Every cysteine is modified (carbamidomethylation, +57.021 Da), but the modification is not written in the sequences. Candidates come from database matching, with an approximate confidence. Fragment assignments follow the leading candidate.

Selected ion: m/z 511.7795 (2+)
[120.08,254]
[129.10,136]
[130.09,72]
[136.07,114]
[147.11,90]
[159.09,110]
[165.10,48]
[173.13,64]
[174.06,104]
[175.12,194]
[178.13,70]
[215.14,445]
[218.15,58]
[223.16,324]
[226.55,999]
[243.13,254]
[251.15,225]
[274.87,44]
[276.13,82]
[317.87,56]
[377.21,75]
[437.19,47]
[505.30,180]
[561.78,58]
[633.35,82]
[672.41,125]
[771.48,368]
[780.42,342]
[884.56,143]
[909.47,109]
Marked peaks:
120.08 → imm(F)
129.10 → y1-H2O
130.09 → y1-NH3
147.11 → y1
215.14 → a2
218.15 → y2
243.13 → b2
505.30 → y5
633.35 → y6
780.42 → y7
909.47 → y8
Rank 1: LEFQSSLAK
Confidence: very high
Formula: C46H75N11O15
Intensity explained: 38%
Neutral mass: 1021.544 Da

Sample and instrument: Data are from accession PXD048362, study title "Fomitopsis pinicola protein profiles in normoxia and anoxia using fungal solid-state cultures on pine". Source species: Fomitopsis pinicola. Protease for the digest: trypsin. Which instrument? Orbitrap Exploris 480.